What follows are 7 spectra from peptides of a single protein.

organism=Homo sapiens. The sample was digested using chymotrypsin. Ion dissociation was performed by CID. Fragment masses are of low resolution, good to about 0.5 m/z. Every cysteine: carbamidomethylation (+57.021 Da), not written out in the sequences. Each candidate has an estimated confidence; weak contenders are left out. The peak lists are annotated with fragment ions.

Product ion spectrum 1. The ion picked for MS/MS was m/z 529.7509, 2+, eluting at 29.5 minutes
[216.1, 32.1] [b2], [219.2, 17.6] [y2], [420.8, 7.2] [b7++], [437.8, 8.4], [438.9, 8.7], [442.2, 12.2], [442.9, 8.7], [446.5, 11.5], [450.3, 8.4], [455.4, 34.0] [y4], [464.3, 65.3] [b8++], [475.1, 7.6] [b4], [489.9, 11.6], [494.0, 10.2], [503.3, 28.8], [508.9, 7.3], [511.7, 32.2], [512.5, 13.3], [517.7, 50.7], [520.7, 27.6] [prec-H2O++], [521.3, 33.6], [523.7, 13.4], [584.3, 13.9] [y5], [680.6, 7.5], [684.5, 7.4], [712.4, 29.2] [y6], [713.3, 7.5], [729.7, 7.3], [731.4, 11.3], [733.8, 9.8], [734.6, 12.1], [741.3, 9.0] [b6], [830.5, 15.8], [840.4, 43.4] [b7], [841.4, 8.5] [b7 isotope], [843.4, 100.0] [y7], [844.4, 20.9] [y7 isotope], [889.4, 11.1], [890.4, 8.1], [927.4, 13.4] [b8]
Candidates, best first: {"SQMQEHVSL": "99%"}

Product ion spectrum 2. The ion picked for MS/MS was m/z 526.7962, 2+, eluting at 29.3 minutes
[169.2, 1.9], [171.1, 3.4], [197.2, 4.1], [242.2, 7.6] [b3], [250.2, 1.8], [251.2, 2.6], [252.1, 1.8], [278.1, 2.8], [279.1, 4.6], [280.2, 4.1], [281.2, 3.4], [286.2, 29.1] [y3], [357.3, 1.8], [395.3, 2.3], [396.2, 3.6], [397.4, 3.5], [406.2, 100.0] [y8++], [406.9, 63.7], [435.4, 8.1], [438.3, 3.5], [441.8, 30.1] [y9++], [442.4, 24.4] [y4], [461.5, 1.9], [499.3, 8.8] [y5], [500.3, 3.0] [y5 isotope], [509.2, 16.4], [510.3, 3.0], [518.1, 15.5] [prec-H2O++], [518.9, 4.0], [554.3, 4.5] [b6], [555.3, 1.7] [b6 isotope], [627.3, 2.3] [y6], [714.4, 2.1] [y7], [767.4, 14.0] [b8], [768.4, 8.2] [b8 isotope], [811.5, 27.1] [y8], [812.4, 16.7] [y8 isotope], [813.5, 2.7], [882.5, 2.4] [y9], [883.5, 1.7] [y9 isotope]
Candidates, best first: {"GLAPSQGRPGL": "99%"}

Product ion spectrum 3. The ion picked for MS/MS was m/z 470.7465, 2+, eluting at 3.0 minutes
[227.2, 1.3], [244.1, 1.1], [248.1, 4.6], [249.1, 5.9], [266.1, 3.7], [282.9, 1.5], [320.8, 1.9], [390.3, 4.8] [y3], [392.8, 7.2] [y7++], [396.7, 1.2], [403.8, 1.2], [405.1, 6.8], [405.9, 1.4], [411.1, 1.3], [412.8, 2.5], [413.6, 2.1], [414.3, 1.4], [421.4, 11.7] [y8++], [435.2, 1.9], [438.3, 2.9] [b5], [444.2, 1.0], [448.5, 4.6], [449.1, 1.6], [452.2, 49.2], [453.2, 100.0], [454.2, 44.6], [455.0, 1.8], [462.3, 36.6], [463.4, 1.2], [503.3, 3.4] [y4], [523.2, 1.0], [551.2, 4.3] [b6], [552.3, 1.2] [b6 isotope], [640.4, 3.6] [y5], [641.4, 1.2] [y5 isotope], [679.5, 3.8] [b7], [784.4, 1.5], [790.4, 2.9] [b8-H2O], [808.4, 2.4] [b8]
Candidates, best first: {"VGGSHLKEN": "99%"}

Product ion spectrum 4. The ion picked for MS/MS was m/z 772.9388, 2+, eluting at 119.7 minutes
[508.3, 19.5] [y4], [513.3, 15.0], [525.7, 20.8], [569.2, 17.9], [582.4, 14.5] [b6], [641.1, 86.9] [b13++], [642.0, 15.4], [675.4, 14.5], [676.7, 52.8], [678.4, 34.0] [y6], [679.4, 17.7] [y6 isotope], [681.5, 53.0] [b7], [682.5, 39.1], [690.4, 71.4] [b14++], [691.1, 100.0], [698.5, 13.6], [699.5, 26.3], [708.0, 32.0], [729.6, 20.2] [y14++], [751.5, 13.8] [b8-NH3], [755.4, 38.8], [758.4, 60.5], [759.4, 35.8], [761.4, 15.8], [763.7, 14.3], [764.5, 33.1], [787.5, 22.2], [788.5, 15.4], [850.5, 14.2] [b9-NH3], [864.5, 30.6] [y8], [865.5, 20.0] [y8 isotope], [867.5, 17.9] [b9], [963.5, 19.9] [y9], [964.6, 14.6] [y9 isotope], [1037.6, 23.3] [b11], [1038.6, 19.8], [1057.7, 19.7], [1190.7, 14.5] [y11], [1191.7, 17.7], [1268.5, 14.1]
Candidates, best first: {"SPGIQVVSVGIKDVF": "99%"}

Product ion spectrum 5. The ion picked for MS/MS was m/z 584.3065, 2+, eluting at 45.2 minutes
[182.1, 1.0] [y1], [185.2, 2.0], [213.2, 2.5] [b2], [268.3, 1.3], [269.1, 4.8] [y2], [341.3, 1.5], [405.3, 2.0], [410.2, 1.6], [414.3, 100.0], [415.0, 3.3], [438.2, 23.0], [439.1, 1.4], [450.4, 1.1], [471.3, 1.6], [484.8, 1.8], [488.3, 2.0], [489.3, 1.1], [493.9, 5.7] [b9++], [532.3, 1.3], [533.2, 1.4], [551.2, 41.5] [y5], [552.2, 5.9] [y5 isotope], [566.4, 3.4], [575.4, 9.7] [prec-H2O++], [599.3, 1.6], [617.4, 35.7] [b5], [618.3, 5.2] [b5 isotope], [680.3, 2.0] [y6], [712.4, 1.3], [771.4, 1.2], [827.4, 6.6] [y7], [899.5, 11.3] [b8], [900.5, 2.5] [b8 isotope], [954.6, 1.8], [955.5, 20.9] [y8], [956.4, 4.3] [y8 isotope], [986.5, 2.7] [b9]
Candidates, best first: {"LVKFEPGQSY": "99%"}

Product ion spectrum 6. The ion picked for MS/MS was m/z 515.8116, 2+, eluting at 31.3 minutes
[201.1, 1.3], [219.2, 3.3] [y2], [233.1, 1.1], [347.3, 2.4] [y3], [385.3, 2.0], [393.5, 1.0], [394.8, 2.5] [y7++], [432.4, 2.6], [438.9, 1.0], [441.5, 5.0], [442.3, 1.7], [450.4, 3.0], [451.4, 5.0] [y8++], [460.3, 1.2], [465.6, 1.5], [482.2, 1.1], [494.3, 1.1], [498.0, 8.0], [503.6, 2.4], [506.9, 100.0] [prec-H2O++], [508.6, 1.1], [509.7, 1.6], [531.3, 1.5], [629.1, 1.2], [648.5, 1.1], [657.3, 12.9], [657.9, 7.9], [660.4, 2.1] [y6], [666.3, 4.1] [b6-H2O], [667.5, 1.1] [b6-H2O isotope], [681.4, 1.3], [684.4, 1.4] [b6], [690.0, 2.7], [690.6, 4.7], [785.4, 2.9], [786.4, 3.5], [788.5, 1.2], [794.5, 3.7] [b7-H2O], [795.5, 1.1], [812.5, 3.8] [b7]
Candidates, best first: {"ELKEAIKSL": "99%"}

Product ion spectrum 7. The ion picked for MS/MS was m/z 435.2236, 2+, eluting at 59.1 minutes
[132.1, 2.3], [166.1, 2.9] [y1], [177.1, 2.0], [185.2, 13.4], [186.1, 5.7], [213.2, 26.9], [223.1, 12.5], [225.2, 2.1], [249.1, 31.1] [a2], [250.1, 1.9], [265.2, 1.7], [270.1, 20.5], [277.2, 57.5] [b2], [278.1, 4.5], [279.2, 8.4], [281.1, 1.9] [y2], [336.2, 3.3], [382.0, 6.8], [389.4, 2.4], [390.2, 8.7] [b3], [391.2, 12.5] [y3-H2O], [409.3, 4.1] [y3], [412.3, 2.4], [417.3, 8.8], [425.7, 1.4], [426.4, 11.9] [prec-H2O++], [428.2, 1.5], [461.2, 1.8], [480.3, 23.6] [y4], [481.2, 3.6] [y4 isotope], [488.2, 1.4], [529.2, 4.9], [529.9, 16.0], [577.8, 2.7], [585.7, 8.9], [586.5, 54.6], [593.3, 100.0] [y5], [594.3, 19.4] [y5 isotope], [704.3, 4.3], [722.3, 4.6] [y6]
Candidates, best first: {"FEIAKDF": "99%"}

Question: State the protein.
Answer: Collagen alpha-1(VI) chain (COL6A1, P12109).

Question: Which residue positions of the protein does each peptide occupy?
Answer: VGGSHLKEN (142-150), FEIAKDF (631-637), LVKFEPGQSY (650-659), SQMQEHVSL (668-676), ELKEAIKSL (686-694), SPGIQVVSVGIKDVF (746-760), GLAPSQGRPGL (776-786).

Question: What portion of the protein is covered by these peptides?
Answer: 70 of 1028 residues; coverage 7%.